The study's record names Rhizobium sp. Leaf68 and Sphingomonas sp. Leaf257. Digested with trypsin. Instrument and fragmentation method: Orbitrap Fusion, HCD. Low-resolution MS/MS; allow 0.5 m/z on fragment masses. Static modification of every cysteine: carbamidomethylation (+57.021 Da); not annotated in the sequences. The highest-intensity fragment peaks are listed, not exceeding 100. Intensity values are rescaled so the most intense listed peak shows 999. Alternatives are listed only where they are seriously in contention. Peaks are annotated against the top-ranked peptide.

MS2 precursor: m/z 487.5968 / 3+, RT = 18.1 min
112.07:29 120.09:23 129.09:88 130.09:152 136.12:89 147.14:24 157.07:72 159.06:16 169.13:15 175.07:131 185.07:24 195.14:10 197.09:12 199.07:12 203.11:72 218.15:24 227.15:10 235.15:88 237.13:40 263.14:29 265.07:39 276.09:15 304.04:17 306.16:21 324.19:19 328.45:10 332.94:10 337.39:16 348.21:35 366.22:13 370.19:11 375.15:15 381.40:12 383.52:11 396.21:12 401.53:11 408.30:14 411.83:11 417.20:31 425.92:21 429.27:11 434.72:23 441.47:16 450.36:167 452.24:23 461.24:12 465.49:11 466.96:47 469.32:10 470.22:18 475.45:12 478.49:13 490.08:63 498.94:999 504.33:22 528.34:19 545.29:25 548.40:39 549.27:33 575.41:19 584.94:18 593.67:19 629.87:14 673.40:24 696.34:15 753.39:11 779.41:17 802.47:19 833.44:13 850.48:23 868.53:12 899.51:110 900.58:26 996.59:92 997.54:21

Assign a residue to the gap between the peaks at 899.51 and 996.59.
Gap 97.08: proline (P), residue mass 97.05.

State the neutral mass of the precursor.
Computed: 1459.769 Da. Method: (m/z − 1.00728) × 3.

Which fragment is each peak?
| m/z | ion |
|---|---|
| 147.14 | y1 |
| 218.15 | y2 |
| 417.20 | y4 |
| 545.29 | y5 |
| 673.40 | y6 |
| 899.51 | y8 |
| 450.36 | y8^2 |
| 996.59 | y9 |
| 498.94 | y9^2 |
| 548.40 | y10^2 |
| 203.11 | b2 |
| 129.09 | y1-H2O |
| 130.09 | y1-NH3 |
| 185.07 | b2-H2O |
| 348.21 | b3-H2O |
| 175.07 | a2 |
| 136.12 | Y immonium |
| 900.58 | y8+i |
| 997.54 | y9+i |

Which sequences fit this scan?
TTYVPPEKQAQAK (confidence 0.99)

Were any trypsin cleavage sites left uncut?
Uncut after K8; total 1.

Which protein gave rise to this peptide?
DUF883 domain-containing protein (N4G62_06160, A0ABU5LNV4, Sphingomonas sanguinis), residues 2 to 14.

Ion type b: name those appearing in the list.
b2.

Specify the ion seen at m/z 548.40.
The signal at m/z 548.40 corresponds to y10^2, namely the last 10 residues (VPPEKQAQAK), charge 2+.